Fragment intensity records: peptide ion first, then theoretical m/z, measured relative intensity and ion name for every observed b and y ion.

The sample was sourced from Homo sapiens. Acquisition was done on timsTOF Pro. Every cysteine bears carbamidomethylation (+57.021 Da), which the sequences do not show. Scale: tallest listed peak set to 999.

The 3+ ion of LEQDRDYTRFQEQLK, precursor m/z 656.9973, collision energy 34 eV
243.134 490 b2
260.197 836 y2
388.255 699 y3
517.298 336 y4
606.822 999 y9^2
645.357 218 y5
757.348 881 b6
791.368 708 b12^2
855.398 699 b13^2
911.940 990 b14^2
920.411 745 b7
948.526 527 y7
1324.628 91 b10

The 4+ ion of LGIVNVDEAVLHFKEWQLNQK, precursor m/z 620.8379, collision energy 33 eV
389.214 794 y3
630.357 106 y5
785.430 553 y12^2
816.436 383 y6
820.949 659 y13^2
885.470 999 y14^2
942.984 489 y15^2
1049.539 581 y17^2
1073.574 340 y8
1099.074 524 y18^2

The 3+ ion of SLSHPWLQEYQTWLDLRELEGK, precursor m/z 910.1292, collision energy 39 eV
425.214 999 b4
536.803 645 y9^2
731.405 230 y6
821.430 738 b7
828.894 300 b13^2
844.489 323 y7
949.489 392 b8
959.516 284 y8
1078.532 261 b9
1104.060 484 y17^2
1152.587 369 y18^2
1198.605 645 b19^2
1221.116 492 y19^2
1241.595 461 b10
1258.679 284 y10
1263.127 845 b20^2
1264.632 676 y20^2
1359.727 500 y11

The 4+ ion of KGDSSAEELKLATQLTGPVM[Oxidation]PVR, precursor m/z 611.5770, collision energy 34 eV
357.702 999 y6^2
371.240 280 y3
475.215 360 b5
518.276 335 y4
546.252 207 b6
557.308 603 y10^2
579.804 505 b11^2
617.344 305 y5
675.294 439 b7
714.397 670 y6
729.875 396 b14^2
771.418 463 y7
804.337 244 b8
872.466 512 y8
917.421 341 b9
985.550 55 y9
1214.656 183 y11